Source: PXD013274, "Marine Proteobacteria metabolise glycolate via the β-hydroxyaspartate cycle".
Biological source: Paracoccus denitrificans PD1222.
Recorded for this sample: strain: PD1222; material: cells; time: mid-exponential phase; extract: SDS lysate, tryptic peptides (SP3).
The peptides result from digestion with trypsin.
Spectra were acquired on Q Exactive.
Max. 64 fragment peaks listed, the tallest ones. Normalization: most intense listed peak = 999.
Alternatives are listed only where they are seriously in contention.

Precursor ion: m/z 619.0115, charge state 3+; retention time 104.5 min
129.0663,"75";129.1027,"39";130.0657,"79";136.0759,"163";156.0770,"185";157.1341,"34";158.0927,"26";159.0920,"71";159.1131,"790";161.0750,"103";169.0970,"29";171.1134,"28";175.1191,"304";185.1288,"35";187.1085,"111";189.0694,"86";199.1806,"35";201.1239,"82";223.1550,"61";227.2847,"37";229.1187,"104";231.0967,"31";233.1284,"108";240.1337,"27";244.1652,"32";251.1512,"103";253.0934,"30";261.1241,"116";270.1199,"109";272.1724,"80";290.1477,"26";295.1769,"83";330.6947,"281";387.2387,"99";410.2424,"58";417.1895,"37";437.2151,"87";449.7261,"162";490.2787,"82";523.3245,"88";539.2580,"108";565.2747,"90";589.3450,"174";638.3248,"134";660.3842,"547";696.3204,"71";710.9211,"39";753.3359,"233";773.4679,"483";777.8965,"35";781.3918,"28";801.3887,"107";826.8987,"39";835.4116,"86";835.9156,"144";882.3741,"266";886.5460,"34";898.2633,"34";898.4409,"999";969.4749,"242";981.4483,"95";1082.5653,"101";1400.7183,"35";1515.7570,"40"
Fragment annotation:
| m/z | ion |
|---|---|
| 175.1191 | y1 |
| 539.2580 | y4 |
| 638.3248 | y5 |
| 801.3887 | y6 |
| 898.4409 | y7 |
| 449.7261 | y7^2+ |
| 969.4749 | y8 |
| 1082.5653 | y9 |
| 251.1512 | b2 |
| 490.2787 | b5 |
| 589.3450 | b6 |
| 295.1769 | b6^2+ |
| 660.3842 | b7 |
| 330.6947 | b7^2+ |
| 773.4679 | b8 |
| 387.2387 | b8^2+ |
| 886.5460 | b9 |
| 158.0927 | y1-NH3 |
| 261.1241 | y4-H2O^2+ |
| 223.1550 | a2 |
| 157.1341 | internal AL-CO |
| 169.0970 | internal PA |
| 171.1134 | internal AV |
| 185.1288 | internal AL |
| 240.1337 | internal PAA |
| 410.2424 | internal PAAVA |
| 523.3245 | internal PAAVAL |
| 136.0759 | immonium Y |
Peptide: HLPAAVALLAPYVNSYR - high, 99%
PTMs: none
Chemical formula: C87H135N23O22
Monoisotopic mass: 1854.0152 Da
Mass error: -1.4 ppm
Bond coverage: 11 of 16
Protein match: L-glutamine synthetase (Pden_1397, A1B1V4)
Residues: 298-314
Order taken from the database: H1-L2, P3-A5, N14-Y16
Likely also present: GMETEVEVVEGMQFDR (3+, m/z 619.28): b2 189.0694, y2 290.1477, y3 437.2151, y4 565.2747, y6 753.3359, y7 882.3741, y8 981.4483